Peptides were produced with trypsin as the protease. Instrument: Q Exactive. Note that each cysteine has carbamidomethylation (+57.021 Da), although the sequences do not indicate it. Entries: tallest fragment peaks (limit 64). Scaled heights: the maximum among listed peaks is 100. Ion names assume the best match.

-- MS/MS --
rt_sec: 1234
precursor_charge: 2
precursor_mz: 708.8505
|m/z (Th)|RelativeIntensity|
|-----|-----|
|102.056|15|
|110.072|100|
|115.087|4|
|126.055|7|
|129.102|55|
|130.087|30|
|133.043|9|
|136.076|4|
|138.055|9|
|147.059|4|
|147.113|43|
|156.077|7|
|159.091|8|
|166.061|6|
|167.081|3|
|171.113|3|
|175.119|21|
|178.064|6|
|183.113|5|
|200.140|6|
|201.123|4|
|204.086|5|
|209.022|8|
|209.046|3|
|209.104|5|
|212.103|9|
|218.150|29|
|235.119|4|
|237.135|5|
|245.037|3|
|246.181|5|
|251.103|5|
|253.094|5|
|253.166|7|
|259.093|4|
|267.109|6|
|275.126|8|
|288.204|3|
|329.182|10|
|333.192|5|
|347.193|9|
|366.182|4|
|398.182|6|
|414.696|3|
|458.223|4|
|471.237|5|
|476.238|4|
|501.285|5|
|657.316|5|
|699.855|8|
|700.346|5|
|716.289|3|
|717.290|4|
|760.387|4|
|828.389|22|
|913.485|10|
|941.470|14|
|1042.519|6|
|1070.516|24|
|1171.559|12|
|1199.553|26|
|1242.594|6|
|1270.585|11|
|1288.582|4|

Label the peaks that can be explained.
147.113: y1 +K, 218.150: y2 +A, 347.193: y3 +E, 476.238: y4 +E, 760.387: y7 +GNL, 657.316: b5, 828.389: b7 +GN, 414.696: b7^2, 941.470: b8 +L, 471.237: b8^2, 1070.516: b9 +E, 1199.553: b10 +E, 1270.585: b11 +A, 129.102: y1-H2O, 130.087: y1-NH3, 200.140: y2-H2O, 201.123: y2-NH3, 329.182: y3-H2O, 458.223: y4-H2O, 253.166: b2-NH3, 1042.519: a9, 1171.559: a10, 1242.594: a11, 699.855: precursor-H2O^2, 700.346: precursor-NH3^2, 102.056: imm. E

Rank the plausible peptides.
IREEEGNLEEAK (confidence 0.99)